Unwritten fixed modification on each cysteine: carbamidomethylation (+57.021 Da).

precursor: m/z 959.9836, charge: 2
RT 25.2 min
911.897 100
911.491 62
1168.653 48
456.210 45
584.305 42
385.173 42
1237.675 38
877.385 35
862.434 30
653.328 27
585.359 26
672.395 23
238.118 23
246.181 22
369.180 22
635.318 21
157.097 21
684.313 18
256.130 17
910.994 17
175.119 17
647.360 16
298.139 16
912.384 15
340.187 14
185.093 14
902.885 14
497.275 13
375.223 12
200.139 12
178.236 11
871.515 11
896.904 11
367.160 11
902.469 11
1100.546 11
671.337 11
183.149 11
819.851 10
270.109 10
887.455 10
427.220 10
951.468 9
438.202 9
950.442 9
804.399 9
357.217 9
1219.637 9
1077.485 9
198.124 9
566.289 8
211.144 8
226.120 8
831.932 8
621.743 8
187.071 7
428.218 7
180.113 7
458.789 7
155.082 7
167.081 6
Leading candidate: SPAEAKS(ph)PAEAKSPIEVK [99%]
Theoretical neutral mass: 1917.9449 Da; Precursor error: +4.0 ppm; Backbone bonds with an ion: 11 of 17; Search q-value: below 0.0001; Protein match: Neurofilament heavy polypeptide (Nefh, P19246); Position in protein: 751-768; Taxon: Mus musculus; Precursor neutral mass: 1917.953 Da; Order not shown by the fragments: S1-P2, P8-E10, A11-K12, P14-I15, V17-K18
Marked peaks: 1168.653: y11, 456.210: b5, 584.305: b6, 385.173: b4, 1237.675: y12-H3PO4, 653.328: b7-H3PO4, 585.359: y5, 672.395: y6, 238.118: b3-H2O, 246.181: y2, 369.180: int PAEA, 157.097: a2, 256.130: b3, 910.994: prec-H3PO4 2+, 298.139: int PAE, 340.187: int PIE, 185.093: b2, 497.275: int PAEAK, 375.223: y3, 200.139: int AK, 871.515: y8, 367.160: b4-H2O, 183.149: int PI-CO, 427.220: int SPIE, 951.468: prec-NH3 2+, 438.202: b5-H2O, 950.442: b10-H3PO4, 357.217: y3-H2O, 566.289: b6-H2O, 211.144: int PI, 428.218: a5, 167.081: b2-H2O

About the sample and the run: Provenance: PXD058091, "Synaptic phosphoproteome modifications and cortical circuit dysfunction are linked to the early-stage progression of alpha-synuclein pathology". Sample organism: Mus musculus. Sample details: strain: C57; material: sensorimotor cortex homogenate; treatment: monomeric alpha-synuclein (control); time: 3 months post-injection; extract: phosphopeptide enrichment (PolyMAC). Digestion: trypsin. Acquisition details: instrument Orbitrap Fusion Lumos, fragmentation HCD.